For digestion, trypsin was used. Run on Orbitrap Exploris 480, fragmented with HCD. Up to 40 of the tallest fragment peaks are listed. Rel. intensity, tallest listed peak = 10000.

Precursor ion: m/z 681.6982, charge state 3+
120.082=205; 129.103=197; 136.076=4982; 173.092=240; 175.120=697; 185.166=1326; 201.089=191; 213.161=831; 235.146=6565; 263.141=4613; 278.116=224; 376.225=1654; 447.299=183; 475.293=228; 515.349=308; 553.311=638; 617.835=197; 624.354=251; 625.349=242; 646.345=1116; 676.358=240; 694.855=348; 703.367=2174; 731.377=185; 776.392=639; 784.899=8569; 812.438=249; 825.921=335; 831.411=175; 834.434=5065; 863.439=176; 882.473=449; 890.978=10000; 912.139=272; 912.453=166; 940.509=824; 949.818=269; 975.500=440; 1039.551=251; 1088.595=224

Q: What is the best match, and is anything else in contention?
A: YVLVYNGEIYNAEALRR
Assignment confidence: very strong

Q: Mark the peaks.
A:
- 136.076: imm. Y
- 173.092: internal-AE-CO
- 175.120: y1
- 185.166: internal-VL-CO
- 201.089: internal-AE
- 213.161: internal-VL
- 235.146: a2
- 263.141: b2
- 278.116: internal-YN
- 376.225: b3
- 447.299: a4
- 475.293: b4
- 515.349: y4
- 553.311: y9 2+
- 617.835: y10 2+
- 646.345: y11 2+
- 694.855: y12-NH3 2+
- 703.367: y12 2+
- 776.392: y13-NH3 2+
- 784.899: y13 2+
- 812.438: y7-NH3
- 825.921: y14-NH3 2+
- 834.434: y14 2+
- 890.978: y15 2+
- 940.509: y16 2+
- 975.500: y8-NH3
- 1088.595: y9-NH3

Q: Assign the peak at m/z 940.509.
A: It is y16 2+ at m/z 940.509: the last 16 residues (VLVYNGEIYNAEALRR), charge 2+.

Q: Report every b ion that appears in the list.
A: b2, b3 and b4.